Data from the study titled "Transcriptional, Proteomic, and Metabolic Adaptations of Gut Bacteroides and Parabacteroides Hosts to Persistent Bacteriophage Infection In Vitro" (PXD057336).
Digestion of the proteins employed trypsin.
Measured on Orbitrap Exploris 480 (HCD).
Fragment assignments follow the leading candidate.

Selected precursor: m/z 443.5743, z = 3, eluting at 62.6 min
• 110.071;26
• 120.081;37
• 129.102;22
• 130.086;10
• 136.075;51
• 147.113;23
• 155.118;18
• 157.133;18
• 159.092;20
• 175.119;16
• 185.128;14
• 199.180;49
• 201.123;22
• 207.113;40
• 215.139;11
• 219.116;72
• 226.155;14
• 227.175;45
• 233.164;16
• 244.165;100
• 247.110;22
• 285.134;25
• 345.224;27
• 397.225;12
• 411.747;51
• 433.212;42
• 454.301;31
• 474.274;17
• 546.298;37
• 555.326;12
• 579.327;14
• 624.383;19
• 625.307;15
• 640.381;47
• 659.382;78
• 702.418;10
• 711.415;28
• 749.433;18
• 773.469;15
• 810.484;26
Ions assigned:
* 110.071 = imm H
* 120.081 = imm F
* 136.075 = imm Y
* 175.119 = y1
* 207.113 = a2
* 345.224 = y3
* 474.274 = y9++
* 624.383 = y6
* 711.415 = y7
* 810.484 = y8
Assignment: AYFHVSPS(-18.01)IGIR 65%; else AYFHVS(-18.01)PSIGIR 5%; else something else 30%
Precursor neutral mass: 1327.701 Da